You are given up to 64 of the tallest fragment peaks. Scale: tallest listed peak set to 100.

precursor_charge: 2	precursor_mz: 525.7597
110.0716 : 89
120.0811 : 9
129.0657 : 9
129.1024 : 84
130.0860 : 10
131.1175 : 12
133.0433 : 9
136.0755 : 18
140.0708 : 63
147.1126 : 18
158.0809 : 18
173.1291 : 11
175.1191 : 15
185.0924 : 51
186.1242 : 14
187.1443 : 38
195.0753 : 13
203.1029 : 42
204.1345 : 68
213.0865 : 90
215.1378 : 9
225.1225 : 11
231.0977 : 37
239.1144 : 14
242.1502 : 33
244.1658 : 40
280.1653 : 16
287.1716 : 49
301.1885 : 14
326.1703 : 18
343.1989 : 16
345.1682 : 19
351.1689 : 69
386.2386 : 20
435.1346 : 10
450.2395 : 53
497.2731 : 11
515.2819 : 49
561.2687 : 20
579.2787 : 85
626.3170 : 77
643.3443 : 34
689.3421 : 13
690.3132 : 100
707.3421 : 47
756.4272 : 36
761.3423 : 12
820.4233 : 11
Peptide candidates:
1. ETLQEVM[Oxidation]GK: 99%
Mods: oxidation on M7; Formula: C43H75N11O17S; Calculated monoisotopic mass: 1049.5063 Da; Precursor error: -1.4 ppm; Bond coverage: 7 of 8; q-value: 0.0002; Organism: Solanum lycopersicum; Measured neutral mass: 1049.505 Da
Ion assignments:
110.0716 : 89 ?
120.0811 : 9 ?
129.0657 : 9 ?
129.1024 : 84 y1-H2O
130.0860 : 10 y1-NH3
131.1175 : 12 ?
133.0433 : 9 ?
136.0755 : 18 ?
140.0708 : 63 ?
147.1126 : 18 y1
158.0809 : 18 ?
173.1291 : 11 ?
175.1191 : 15 ?
185.0924 : 51 ?
186.1242 : 14 y2-H2O
187.1443 : 38 int. TL-CO
195.0753 : 13 ?
203.1029 : 42 a2
204.1345 : 68 y2
213.0865 : 90 b2-H2O
215.1378 : 9 int. TL
225.1225 : 11 ?
231.0977 : 37 b2
239.1144 : 14 ?
242.1502 : 33 int. LQ
244.1658 : 40 ?
280.1653 : 16 ?
287.1716 : 49 y3-CH4SO
301.1885 : 14 ?
326.1703 : 18 b3-H2O
343.1989 : 16 int. TLQ
345.1682 : 19 y6-H2O++
351.1689 : 69 y3
386.2386 : 20 y4-CH4SO
435.1346 : 10 ?
450.2395 : 53 y4
497.2731 : 11 ?
515.2819 : 49 y5-CH4SO
561.2687 : 20 y5-H2O
579.2787 : 85 y5
626.3170 : 77 ?
643.3443 : 34 y6-CH4SO
689.3421 : 13 ?
690.3132 : 100 y6-NH3
707.3421 : 47 y6
756.4272 : 36 y7-CH4SO
761.3423 : 12 ?
820.4233 : 11 y7

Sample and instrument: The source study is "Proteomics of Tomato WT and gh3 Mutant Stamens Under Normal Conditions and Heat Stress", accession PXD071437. Material from Solanum lycopersicum was analysed. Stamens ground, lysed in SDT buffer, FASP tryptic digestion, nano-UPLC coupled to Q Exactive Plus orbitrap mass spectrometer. Experimental condition: strain: Micro-Tom; material: stamens from 10 mm floral buds. Digestion of the proteins employed trypsin.